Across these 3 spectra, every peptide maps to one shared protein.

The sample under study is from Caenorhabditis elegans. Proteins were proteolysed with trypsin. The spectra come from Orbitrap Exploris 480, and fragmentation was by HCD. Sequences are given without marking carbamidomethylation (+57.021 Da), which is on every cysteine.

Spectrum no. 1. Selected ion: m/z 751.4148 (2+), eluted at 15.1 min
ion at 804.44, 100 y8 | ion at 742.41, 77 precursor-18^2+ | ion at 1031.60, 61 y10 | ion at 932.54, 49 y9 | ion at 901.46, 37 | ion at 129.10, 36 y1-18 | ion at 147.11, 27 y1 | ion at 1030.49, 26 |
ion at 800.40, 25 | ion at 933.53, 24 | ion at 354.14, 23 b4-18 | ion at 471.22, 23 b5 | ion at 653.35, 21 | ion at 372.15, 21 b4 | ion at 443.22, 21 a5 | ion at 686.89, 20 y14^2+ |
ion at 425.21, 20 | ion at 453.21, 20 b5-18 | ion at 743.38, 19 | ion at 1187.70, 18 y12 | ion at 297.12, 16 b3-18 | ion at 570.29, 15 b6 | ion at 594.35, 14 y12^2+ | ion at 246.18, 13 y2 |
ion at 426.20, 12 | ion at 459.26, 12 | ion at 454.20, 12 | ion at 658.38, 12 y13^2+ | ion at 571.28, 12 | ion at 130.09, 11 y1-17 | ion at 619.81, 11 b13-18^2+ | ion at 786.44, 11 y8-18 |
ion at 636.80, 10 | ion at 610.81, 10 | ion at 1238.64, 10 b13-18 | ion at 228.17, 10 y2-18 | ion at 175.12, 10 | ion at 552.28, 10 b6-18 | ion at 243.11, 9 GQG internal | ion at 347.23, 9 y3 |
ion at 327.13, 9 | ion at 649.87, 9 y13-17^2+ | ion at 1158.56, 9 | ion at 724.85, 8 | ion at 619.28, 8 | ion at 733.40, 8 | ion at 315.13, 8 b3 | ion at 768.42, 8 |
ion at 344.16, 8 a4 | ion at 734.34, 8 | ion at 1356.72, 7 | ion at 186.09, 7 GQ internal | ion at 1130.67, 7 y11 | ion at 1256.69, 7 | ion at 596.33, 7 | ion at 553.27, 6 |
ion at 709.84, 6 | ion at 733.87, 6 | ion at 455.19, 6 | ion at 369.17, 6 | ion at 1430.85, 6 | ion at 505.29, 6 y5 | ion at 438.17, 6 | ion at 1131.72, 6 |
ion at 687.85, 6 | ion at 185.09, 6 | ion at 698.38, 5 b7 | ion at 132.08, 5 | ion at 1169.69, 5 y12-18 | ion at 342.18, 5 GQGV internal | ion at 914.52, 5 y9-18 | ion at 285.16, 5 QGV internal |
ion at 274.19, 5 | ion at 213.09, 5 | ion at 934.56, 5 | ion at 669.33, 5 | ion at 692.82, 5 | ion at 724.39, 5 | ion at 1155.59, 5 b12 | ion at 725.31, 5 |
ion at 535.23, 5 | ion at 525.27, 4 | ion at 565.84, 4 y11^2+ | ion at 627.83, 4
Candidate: EGQGVVKPTTGTTVK
Certainty: secure

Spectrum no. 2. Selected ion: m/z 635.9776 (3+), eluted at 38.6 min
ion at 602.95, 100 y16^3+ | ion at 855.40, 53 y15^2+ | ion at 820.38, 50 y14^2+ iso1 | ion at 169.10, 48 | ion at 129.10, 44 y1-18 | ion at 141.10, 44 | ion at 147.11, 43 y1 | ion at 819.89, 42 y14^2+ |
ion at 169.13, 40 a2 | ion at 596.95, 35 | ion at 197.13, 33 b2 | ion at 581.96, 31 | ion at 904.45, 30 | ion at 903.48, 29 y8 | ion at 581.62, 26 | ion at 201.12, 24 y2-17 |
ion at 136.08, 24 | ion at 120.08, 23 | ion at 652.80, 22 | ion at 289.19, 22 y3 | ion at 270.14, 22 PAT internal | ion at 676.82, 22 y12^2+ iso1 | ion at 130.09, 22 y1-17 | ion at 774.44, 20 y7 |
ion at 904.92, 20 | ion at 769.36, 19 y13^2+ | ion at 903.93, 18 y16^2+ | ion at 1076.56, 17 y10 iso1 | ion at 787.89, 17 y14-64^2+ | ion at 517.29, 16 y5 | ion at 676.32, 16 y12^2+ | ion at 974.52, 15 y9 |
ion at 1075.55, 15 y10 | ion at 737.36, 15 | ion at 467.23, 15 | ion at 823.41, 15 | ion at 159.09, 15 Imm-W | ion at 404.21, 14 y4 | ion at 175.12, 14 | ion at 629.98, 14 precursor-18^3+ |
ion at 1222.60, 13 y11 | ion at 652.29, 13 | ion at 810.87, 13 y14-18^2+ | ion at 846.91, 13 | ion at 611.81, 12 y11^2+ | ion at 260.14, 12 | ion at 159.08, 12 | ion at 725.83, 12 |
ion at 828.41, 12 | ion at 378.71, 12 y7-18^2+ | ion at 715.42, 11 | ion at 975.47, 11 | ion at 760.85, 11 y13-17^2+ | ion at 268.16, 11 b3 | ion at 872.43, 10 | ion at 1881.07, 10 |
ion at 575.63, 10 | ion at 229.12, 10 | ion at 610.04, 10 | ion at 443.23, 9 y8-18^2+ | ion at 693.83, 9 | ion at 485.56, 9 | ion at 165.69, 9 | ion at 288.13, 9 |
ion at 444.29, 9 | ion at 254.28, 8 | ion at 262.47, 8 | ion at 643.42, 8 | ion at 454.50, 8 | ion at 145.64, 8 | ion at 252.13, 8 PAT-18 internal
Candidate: VPATWEM[+15.9949]TAEEKLDAAK
Certainty: secure

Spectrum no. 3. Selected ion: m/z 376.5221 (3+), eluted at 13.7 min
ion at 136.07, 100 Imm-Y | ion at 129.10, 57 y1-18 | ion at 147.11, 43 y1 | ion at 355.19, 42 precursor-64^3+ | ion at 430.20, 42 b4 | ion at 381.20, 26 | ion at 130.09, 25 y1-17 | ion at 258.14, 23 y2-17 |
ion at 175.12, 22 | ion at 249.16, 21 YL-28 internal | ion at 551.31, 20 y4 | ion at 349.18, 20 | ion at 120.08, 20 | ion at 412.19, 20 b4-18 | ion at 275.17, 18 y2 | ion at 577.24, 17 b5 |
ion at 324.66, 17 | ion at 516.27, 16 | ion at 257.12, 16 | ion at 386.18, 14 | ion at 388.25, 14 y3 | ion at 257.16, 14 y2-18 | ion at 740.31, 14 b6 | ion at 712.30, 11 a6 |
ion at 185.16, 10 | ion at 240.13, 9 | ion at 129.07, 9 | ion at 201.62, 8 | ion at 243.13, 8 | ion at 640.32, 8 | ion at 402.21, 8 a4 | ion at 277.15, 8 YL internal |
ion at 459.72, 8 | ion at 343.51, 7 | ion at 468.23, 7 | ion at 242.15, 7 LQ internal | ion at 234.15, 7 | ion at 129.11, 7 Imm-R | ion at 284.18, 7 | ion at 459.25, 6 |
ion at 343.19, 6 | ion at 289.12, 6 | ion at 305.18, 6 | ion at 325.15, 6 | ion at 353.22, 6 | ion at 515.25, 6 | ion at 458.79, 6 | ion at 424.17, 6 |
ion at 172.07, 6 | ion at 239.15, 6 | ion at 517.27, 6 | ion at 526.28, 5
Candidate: DRGTM[+15.9949]YLQK
Certainty: secure

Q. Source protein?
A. peptidylprolyl isomerase (fkb-6, O45418).

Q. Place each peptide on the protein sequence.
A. EGQGVVKPTTGTTVK (23-37), VPATWEMTAEEKLDAAK (239-255), DRGTMYLQK (259-267).

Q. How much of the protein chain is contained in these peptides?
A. 41 of 431 residues; coverage 10%.